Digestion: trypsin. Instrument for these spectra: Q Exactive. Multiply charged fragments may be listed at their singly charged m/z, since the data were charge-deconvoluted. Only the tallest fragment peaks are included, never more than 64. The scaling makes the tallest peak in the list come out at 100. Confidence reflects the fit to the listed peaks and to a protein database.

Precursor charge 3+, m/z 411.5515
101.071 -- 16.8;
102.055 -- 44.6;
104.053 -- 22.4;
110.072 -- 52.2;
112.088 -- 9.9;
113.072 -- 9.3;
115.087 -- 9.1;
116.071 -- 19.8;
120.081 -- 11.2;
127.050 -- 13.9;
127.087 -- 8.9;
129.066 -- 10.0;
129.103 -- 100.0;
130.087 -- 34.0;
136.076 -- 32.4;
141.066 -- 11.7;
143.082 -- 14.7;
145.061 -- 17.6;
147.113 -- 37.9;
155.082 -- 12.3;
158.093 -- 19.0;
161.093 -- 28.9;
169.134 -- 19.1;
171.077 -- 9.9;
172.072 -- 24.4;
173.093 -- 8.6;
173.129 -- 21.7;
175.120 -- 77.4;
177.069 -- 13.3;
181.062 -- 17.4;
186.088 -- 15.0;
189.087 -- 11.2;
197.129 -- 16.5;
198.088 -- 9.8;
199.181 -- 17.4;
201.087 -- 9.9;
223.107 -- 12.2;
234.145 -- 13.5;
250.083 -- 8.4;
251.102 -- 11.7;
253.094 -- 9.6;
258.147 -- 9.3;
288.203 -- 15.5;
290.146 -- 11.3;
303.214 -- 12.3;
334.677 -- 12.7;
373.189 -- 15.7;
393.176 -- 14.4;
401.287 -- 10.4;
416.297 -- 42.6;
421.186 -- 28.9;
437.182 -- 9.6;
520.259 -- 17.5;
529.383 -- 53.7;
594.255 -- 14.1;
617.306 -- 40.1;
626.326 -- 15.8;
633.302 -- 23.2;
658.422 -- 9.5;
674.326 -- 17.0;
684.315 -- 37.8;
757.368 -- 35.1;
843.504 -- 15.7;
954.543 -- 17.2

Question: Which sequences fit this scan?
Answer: NM(+15.99)QNAEIIRK (confident)

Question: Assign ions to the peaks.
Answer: 147.113 is y1 | 303.214 is y2 | 416.297 is y3 | 529.383 is y4 | 658.422 is y5 | 843.504 is y7 | 129.103 is y1-H2O | 130.087 is y1-NH3 | 954.543 is y8-NH3 | 198.088 is b2-CH4SO | 101.071 is immonium Q | 102.055 is immonium E | 104.053 is immonium M | 112.088 is immonium R-NH3

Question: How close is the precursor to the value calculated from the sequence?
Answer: By calculation the m/z is 411.5520, which means an error of -1.3 ppm.

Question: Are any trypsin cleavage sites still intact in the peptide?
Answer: 1 missed, following R9.